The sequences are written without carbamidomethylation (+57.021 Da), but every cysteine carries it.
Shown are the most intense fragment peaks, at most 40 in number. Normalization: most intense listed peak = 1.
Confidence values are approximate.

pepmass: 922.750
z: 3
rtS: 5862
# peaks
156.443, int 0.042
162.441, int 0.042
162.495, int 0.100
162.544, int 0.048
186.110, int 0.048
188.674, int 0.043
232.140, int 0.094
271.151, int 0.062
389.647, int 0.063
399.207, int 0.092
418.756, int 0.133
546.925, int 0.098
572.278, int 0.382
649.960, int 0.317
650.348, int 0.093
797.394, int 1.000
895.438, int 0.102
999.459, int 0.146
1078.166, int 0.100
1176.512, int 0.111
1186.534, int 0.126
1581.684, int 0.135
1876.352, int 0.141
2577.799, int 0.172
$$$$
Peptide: NRQPPDSGPMCDLLWSDPQPQDGR
Reliability: 90%
Formula: C115H176N36O40S2 | Calculated monoisotopic mass: 2765.2286 Da | Matched intensity: 52% | Measured neutral mass: 2765.228 Da | Order taken from the database: N1-R2, P4-L14, S16-D17, P18-Q19, P20-D22, G23-R24
Assignments: 232.140 is y2, 271.151 is b2, 399.207 is b3, 572.278 is y5, 797.394 is y7, 999.459 is y9, 1581.684 is b14

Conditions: Sampled organism(s): Carassius carassius. Brain tissue lysed, acetone-precipitated, reduced, alkylated and trypsin-digested; phosphopeptides enriched on TiO2; nano-LC C18 50 cm, 180 min gradient; Q Exactive data-dependent top-10 HCD, label-free quantitation. The sample: material: brain; extract: phosphopeptides (TiO2 enrichment). The enzyme used for digestion was trypsin. The peptides were measured on Q Exactive.